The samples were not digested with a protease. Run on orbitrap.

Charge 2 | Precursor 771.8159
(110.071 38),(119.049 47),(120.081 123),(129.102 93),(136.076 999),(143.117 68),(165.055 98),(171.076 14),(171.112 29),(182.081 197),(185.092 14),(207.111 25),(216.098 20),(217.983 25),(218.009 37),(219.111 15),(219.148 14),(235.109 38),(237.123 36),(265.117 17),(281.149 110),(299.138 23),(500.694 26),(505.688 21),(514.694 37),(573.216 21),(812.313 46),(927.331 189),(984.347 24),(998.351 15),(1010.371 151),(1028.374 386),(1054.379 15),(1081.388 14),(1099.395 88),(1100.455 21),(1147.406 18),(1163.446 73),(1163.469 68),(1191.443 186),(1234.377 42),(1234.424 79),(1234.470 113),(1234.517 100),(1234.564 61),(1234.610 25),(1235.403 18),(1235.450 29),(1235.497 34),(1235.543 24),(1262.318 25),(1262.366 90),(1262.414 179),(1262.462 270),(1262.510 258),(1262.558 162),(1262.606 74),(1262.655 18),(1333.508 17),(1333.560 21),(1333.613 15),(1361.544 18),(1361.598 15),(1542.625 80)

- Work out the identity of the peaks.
  182.08,y1 +Y
281.15,y2 +V
812.31,b6
927.33,b7 +D
1028.37,b8 +T
514.69,b8^2
1191.44,b9 +Y
1361.54,b11 +AV
1010.37,b8-H2O
505.69,b8-H2O^2
1163.45,a9
1333.56,a11
1542.63,precursor
143.12,int AV-CO
171.11,int AV
207.11,int YA-CO
235.11,int YA
237.12,int TY-CO
265.12,int TY
136.08,imm Y

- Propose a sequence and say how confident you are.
  YMDRMDDTYAVY
Match confidence: very high, 99%
Other contenders: n/a

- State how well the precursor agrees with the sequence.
  Calc. m/z 771.8156, error +0.4 ppm.

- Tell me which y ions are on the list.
  y1 and y2.

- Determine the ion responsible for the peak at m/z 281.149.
  At m/z 281.149: y2, corresponding to the last 2 residues (VY), charge 1+.

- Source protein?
  Mucolipin-3 (MCOLN3, Q8TDD5), residues 106 to 117.